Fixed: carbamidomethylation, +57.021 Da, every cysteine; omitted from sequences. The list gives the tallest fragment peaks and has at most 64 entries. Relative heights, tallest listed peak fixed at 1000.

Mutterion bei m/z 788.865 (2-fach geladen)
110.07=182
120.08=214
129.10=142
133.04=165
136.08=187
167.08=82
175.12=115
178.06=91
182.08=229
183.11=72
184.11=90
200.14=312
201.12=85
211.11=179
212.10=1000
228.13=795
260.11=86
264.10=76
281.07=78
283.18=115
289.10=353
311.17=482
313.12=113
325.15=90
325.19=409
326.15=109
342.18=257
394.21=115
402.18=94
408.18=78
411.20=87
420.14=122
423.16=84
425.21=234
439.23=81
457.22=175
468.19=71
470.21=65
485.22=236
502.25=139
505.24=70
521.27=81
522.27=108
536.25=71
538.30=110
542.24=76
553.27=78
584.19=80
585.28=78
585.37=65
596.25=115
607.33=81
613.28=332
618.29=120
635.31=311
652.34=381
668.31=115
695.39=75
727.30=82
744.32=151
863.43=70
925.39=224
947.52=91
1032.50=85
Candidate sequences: {"NLNPNVPNLCQMY": 0.99}
Mods: only the fixed ones | Theoretical neutral mass: 1575.7174 Da | Matched intensity: 54% | Bonds covered: 8 of 12 | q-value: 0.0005 | Termini: one end was not made by the enzyme | Order not shown by the fragments: N1-L2, P7-N8, L9-Q11
Marked peaks: y1 182.08 | y2 313.12 | y7 925.39 | b2 228.13 | b3 342.18 | b4 439.23 | b5 553.27 | b6 652.34 | b8 863.43 | y4-NH3 584.19 | b2-NH3 211.11 | b3-NH3 325.15 | b5-NH3 536.25 | b6-NH3 635.31 | a2 200.14 | internal PNV 311.17 | internal LNP 325.19 | internal NPN 326.15 | internal LCQ 402.18 | internal CQM 420.14 | internal NPNV 425.21 | internal PNLC 485.22 | internal PNLCQ 613.28 | internal PNLCQM 744.32 | C(cam) immonium 133.04 | Y immonium 136.08

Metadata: The sample analysed here came from Ovis aries. Recorded for this sample: strain: hair sheep. Protease for the digest: trypsin. The experiment used Q Exactive Plus as its mass spectrometer.